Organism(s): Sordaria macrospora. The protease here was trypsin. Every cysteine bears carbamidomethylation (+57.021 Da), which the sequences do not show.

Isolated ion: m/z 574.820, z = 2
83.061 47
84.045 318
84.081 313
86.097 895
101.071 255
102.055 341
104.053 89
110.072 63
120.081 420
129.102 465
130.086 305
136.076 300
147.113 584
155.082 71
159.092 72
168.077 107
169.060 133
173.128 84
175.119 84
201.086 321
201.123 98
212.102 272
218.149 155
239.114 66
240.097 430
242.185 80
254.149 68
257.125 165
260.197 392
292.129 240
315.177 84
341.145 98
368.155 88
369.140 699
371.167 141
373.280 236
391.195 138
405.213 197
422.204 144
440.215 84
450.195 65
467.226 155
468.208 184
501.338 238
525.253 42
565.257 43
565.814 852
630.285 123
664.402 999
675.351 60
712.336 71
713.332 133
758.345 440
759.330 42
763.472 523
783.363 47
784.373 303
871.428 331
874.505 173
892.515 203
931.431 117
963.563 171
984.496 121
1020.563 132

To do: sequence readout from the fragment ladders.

Precursor at m/z 574.820 and 2+, hence neutral mass 1147.625 Da.

y ions: C-terminus first, starting mass water plus a proton (19.018):
y1 147.113: +128.095 = K
y2 260.197: +113.084 = L/I
y3 373.280: +113.083 = L/I
y4 501.338: +128.058 = Q
y5 664.402: +163.064 = Y
y6 763.472: +99.070 = V
y7 892.515: +129.043 = E
y8 963.563: +71.048 = A
MH+ - last y ion: 185.07 = a gap, perhaps A + N, or G + Q

Sequence with mass gaps: <gap 185.07>AEVYQLLK. L stands for leucine or isoleucine, which have the same mass.

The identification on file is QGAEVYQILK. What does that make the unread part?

185.07 = QG (calculated 185.080)
Total: 1147.624 Da calculated, 1147.625 Da from the precursor.

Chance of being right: 0.99
Annotated peaks: immonium E-H2O at 84.045, immonium K-NH3 at 84.081, immonium L/I at 86.097, a1 at 101.071, immonium E at 102.055, y1-H2O at 129.102, y1-NH3 at 130.086, immonium Y at 136.076, y1 at 147.113, b2-H2O at 168.077, b2-NH3 at 169.060, int. AE at 201.086, b3-H2O at 239.114, b3-NH3 at 240.097, y2-H2O at 242.185, b3 at 257.125, y2 at 260.197, int. YQ at 292.129, b4-H2O at 368.155, b4-NH3 at 369.140, y3 at 373.280, int. VYQ at 391.195, int. YQI at 405.213, b5-H2O at 467.226, b5-NH3 at 468.208, y4 at 501.338, parent-H2O 2+ at 565.814, b6-H2O at 630.285, y5 at 664.402, b7-H2O at 758.345, b7-NH3 at 759.330, y6 at 763.472, b8-H2O at 871.428, y7-H2O at 874.505, y7 at 892.515, y8 at 963.563, y9 at 1020.563